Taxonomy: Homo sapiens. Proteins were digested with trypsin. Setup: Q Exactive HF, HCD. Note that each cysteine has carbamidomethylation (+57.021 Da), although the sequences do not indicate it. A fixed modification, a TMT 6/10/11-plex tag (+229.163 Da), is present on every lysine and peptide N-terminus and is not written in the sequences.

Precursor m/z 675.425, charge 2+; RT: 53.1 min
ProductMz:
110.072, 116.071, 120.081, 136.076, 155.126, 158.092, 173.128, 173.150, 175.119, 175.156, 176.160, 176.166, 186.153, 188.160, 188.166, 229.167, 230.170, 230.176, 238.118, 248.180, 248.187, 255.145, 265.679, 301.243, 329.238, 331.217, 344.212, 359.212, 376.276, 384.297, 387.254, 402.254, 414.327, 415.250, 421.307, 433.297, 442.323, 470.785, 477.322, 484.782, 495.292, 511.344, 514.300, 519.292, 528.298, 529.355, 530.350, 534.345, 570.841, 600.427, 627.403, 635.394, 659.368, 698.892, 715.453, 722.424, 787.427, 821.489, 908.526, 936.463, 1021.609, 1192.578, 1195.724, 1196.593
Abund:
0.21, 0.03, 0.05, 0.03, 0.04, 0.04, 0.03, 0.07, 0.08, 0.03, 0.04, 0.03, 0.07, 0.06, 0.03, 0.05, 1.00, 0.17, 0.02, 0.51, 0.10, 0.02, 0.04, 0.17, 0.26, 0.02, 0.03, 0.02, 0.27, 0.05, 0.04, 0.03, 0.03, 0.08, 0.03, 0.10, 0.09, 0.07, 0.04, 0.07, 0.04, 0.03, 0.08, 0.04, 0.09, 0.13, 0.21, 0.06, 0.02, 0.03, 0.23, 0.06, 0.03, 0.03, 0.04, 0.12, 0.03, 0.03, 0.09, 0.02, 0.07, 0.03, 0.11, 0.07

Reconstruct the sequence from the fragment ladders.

From precursor m/z 675.425 and charge 2+, the neutral mass comes to 1348.835 Da.

y series, C-terminal residue first, counted from water plus a proton (19.018):
y1 376.276: +357.258 = K(+229.16)
y2 477.322: +101.046 = T
y3 534.345: +57.023 = G
y4 635.394: +101.049 = T
y5 722.424: +87.030 = S
y6 821.489: +99.065 = V
y7 908.526: +87.037 = S
y8 1021.609: +113.083 = L/I
The whole peptide (MH+) lies 328.23 above the last y ion, matching V with the terminal +229.16

Series: b; read from: N-terminus; start: a proton (1.007):
b1 329.238: +328.231 = V with the terminal +229.16
b2 442.323: +113.085 = L/I
b3 529.355: +87.032 = S
b? 715.453: +186.098 = possibly W, or S + V (order not shown)

Peptide match VISVSTGTK; calc. mass 1348.833 Da. The mass differences alone cannot distinguish L from I.

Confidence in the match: very strong, 99%
Fragment annotation: intact tag (230.170); y1 (376.276); b1 (329.238); a1 (301.243); b3 (529.355); y5 (722.424); y7 (908.526); b2 (442.323); y8 (1021.609); y3 (534.345); y4 (635.394); b5 (715.453); y2 (477.322); y6 (821.489); a2 (414.327); b3-18 (511.344)